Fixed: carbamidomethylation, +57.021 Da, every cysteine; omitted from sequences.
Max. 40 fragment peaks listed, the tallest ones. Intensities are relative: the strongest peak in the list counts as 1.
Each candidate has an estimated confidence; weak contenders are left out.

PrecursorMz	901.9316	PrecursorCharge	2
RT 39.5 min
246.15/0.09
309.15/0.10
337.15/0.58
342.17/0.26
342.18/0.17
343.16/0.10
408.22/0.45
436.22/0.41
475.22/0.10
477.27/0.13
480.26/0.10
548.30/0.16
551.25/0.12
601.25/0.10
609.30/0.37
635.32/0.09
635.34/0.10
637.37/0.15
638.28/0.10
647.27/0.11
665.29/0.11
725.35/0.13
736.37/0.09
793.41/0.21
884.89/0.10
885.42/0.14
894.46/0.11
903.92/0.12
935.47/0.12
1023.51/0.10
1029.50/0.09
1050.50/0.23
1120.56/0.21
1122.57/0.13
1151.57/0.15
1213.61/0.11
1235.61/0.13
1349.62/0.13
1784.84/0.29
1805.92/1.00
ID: EPGAVDNPTEALEAYAR
How sure: probable, 90%
Competing matches: none close
Mods: none | Precursor mass error: +0.2 ppm | Share of listed intensity explained: 33% | Backbone bonds with an ion: 7 of 16 | Protein: TetR-family transcriptional regulator (CCNA_03832, A0A0H3CE71) | Protein positions: 75-91 | Organism: Caulobacter vibrioides | Neutral mass: 1801.849 Da | Residues the ladder does not order: E1-V5, D6-N7, T9-E10, A11-L12, A14-Y15, A16-R17
Ions assigned: y2 at 246.15, y4 at 480.26, y5 at 609.30, y7 at 793.41, y9 at 1023.51, y10 at 1120.56, y12 at 1349.62, b4-H2O at 337.15, b5-H2O at 436.22, b6-H2O at 551.25, b7-H2O at 665.29

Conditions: The specimen is from Caulobacter vibrioides NA1000. The peptides result from digestion with trypsin. Note that the instrument was timsTOF Pro.